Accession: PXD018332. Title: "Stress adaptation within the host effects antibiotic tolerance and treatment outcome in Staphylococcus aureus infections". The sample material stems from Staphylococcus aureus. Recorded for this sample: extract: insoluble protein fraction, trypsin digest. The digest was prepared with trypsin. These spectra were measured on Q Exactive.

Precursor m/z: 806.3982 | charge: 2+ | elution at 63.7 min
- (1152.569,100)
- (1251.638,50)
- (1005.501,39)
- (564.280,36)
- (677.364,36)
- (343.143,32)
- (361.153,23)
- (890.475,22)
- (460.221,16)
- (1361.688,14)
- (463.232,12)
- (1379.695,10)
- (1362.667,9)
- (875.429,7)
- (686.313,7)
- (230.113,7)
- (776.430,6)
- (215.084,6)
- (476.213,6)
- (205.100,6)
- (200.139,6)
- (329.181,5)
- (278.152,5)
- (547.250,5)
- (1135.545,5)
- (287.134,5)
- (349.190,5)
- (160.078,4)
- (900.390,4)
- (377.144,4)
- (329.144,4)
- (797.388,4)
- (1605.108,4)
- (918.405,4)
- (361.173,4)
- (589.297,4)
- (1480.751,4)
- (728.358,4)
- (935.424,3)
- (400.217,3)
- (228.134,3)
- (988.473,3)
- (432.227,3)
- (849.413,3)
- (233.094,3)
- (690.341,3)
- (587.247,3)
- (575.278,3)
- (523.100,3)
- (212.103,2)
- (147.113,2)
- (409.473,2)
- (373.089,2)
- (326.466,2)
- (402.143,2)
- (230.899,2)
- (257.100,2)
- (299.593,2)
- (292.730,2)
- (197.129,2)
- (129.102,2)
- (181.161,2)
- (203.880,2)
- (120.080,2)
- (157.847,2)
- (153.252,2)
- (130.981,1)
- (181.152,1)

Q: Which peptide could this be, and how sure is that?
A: MTQVFDNVITNAMK (prob. 99%)

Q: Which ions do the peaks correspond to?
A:
  1152.57 y10
  1251.64 y11
  1005.50 y9
  564.28 y5
  677.36 y6
  343.14 b3-H2O
  361.15 b3
  890.48 y8
  460.22 b4
  1361.69 y12-H2O
  463.23 y4
  1379.70 y12
  1362.67 y12-NH3
  230.11 int(TQ)
  776.43 y7
  215.08 b2-H2O
  476.21 int(VFDN)
  205.10 a2
  200.14 int(QV-CO)
  329.18 int(TQV)
  278.15 y2
  547.25 y5-NH3
  1135.55 y10-NH3
  287.13 int(TNA)
  349.19 y3
  377.14 int(FDN)
  329.14 int(DNV)
  797.39 precursor-H2O 2+
  918.41 b8-NH3
  1480.75 y13
  935.42 b8
  400.22 int(ITNA)
  228.13 int(QV)
  988.47 y9-NH3
  432.23 a4
  233.09 b2
  212.10 int(TQ-H2O)
  147.11 y1
  129.10 y1-H2O
  120.08 imm. F

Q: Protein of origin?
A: Sensor protein kinase WalK (walK, Q9RDT3), residues 298 to 311; number of other genes with the same peptide: 4.

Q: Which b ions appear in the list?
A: b2, b3, b4 and b8.

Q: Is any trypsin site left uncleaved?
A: None.